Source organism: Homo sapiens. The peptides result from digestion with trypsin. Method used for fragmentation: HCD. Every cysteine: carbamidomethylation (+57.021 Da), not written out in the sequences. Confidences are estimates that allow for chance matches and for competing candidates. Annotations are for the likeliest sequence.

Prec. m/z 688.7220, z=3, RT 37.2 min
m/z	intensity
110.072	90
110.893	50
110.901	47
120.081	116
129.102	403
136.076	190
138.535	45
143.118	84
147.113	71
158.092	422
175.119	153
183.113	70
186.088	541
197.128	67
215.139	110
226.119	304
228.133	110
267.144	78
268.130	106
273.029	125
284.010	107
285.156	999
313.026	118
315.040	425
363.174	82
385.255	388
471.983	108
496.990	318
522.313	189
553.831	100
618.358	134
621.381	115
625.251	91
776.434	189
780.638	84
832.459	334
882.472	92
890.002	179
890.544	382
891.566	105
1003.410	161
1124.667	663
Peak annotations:
285.156  b3
1124.667  y10
186.088  b2
158.092  a2
385.255  y3
890.544  y8
226.119  internal QP
776.434  y14++
522.313  y4
890.002  y16++
175.119  y1
618.358  y11-NH3++
621.381  y5
228.133  internal VQ
268.130  b3-NH3
110.072  imm(H)
363.174  internal QPH
267.144  b3-H2O
Best hit: NAVVQGLEQPHGLVVHPLR isolated at M+1
Probability: 90%
Mods: none
Molecular formula: C92H151N29O25
Matched intensity: 60%
Precursor neutral mass: 2063.144 Da (M+1 peak)